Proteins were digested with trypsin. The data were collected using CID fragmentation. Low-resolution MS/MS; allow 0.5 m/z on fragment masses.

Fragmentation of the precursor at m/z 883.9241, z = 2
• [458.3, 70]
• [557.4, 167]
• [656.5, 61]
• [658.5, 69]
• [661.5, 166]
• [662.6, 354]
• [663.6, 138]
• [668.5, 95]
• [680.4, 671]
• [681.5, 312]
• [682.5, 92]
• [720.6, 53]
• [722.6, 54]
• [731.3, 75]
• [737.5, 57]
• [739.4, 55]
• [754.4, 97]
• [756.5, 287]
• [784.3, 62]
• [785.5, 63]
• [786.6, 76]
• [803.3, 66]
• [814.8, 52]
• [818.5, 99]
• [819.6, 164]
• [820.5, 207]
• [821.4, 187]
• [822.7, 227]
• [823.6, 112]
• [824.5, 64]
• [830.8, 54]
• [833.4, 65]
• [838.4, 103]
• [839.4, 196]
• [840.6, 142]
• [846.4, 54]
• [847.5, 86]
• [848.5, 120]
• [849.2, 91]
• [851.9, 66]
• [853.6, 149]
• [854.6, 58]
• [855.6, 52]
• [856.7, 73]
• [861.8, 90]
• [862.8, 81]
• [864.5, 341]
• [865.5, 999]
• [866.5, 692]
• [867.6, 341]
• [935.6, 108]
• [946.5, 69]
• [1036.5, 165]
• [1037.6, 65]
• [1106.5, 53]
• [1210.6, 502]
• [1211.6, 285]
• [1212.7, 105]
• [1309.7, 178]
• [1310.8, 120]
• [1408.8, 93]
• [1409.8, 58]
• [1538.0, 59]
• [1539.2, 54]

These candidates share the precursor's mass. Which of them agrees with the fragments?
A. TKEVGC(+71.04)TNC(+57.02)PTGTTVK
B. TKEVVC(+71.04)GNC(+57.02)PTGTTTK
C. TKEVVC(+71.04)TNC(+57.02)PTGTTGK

TKEVVC(+71.04)TNC(+57.02)PTGTTGK, option C. b and y ions matched: 5 for A, 10 for B and 15 for C.

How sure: probable
Assignments: b4 (458.3), b5 (557.4), y7 (661.5), b6 (731.3), y8 (821.4), y15++ (833.4), y9 (935.6), b8 (946.5), y10 (1036.5), y10 iso1 (1037.6), b9 (1106.5), y11 (1210.6), y11 iso1 (1211.6), y12 (1309.7), y12 iso1 (1310.8), y13 (1408.8), y13 iso1 (1409.8)